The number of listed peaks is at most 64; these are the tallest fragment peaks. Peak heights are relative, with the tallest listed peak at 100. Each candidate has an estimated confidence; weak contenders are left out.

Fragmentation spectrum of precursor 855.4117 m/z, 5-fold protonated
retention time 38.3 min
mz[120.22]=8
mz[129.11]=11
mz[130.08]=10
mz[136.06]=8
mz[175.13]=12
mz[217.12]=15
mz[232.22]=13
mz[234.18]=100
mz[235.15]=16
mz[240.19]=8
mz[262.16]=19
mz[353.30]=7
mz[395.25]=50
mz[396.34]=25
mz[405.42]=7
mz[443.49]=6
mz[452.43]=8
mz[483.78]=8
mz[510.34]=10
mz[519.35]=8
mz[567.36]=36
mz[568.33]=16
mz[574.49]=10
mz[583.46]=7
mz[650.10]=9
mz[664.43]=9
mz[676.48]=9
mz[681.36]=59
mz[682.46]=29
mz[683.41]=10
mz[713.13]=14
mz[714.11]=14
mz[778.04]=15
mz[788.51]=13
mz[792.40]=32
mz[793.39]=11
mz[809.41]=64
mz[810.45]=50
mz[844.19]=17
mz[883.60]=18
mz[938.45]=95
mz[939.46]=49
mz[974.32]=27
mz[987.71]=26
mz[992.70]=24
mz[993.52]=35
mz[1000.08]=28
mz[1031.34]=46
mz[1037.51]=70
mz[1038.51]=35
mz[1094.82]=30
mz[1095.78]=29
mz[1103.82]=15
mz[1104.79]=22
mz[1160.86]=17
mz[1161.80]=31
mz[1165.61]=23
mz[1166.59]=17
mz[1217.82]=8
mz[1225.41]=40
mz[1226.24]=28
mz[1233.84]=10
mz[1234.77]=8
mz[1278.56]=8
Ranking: {"NFPAERHNPTVTGHQEQTYLQKETSTLQVEQNGDYGR": "99%"}
Formula: C182H278N56O64; Calculated monoisotopic mass: 4272.0220 Da; Precursor error: +0.0 ppm; Share of listed intensity explained: 57%; Backbone bonds with an ion: 16 of 36; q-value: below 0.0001; Source protein: La-related protein 4 (LARP4, Q71RC2); Species: Homo sapiens; Precursor neutral mass: 4272.022 Da
Peak identities:
175.13 y(1) +R
232.22 y(2) +G
395.25 y(3) +Y
510.34 y(4) +D
567.36 y(5) +G
681.36 y(6) +N
809.41 y(7) +Q
405.42 y(7)^2
938.45 y(8) +E
1037.51 y(9) +V
519.35 y(9)^2
1165.61 y(10) +Q
1278.56 y(11) +L
262.16 b(2) +NF
483.78 b(8)^2
844.19 b(15)^2
1104.79 b(19)^2
1225.41 b(21)^2 +LQ
792.40 y(7)-17
234.18 a(2)
120.22 immonium F
136.06 immonium Y
568.33 y(5) M+1
682.46 y(6) M+1
793.39 y(7)-17 M+1
939.46 y(8) M+1
1038.51 y(9) M+1
1166.59 y(10) M+1

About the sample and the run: The material is from Homo sapiens. Digested with trypsin. Instrument: Orbitrap Fusion; fragmentation: HCD. Low-resolution MS/MS; allow 0.5 m/z on fragment masses.